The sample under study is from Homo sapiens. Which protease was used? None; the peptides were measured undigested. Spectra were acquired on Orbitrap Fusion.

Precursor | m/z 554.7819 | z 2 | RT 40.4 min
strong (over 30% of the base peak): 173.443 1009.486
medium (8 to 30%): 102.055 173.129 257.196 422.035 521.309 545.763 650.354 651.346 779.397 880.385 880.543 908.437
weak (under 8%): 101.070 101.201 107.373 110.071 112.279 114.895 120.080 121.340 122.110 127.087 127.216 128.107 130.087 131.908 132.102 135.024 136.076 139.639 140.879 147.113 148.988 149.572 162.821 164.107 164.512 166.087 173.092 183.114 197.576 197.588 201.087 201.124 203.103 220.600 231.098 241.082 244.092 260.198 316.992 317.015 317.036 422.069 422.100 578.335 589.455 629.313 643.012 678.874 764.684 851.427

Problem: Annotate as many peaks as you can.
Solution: 147.11 = y1; 260.20 = y2; 521.31 = y4; 650.35 = y5; 779.40 = y6; 908.44 = y7; 1009.49 = y8; 201.12 = b2; 130.09 = y1-NH3; 183.11 = b2-H2O; 173.13 = a2; 102.06 = Imm-E; 120.08 = Imm-F

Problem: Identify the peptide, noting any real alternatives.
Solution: VTEEENFLK (almost certain)

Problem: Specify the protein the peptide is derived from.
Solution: CBY1-interacting BAR domain-containing protein 1 (CIBAR1, A1XBS5), residues 281 to 289.

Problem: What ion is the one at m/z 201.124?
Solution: mz=201.124; ion=b2; description=the first 2 residues (VT), charge 1+

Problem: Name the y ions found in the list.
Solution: y1, y2, y4, y5, y6, y7 and y8.

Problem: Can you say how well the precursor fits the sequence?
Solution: We calculate m/z 554.7797, so the error is +4.0 ppm.